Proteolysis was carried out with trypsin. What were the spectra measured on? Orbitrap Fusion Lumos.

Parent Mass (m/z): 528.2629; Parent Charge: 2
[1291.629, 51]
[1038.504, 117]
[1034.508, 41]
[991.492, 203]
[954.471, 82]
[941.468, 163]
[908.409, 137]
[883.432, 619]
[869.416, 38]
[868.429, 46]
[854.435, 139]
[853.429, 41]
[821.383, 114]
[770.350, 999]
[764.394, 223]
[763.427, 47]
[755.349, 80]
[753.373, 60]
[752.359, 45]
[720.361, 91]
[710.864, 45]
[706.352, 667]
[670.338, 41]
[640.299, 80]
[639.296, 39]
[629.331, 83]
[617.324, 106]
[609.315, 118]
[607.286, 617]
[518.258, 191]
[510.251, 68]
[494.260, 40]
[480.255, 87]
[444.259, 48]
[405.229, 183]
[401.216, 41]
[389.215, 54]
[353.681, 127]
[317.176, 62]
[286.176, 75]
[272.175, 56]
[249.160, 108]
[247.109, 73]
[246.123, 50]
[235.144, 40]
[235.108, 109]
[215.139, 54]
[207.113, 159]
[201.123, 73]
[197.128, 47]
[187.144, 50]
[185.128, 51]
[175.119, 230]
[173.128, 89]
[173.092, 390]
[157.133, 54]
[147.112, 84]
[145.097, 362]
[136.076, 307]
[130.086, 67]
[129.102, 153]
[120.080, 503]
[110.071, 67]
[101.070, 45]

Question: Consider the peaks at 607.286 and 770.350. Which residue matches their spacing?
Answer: Delta = 163.064; match: tyrosine (Y) (residue mass 163.063).

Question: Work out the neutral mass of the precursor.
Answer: Using (m/z − 1.00728) × 2, the mass is 1054.511 Da.

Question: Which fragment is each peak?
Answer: y1 +R at 175.12, y3 +VM at 405.23, y5 +SD at 607.29, y6 +Y at 770.35, y7 +L at 883.43, y8 +A at 954.47, b2 +TA at 173.09, b3 +L at 286.18, b5-H2O at 518.26, a2 at 145.10, int(AL-CO) at 157.13, int(AL) at 185.13, immonium Y at 136.08

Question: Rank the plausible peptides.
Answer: TALYSDVMR
Assignment confidence: secure, 99%
Close rivals: nothing close
Probable second peptide in the scan: FSDPESAFR, charge 2, m/z 528.24; its peaks: b2 at 235.11, y4 at 480.26, y6 at 706.35, y7 at 821.38, y8 at 908.41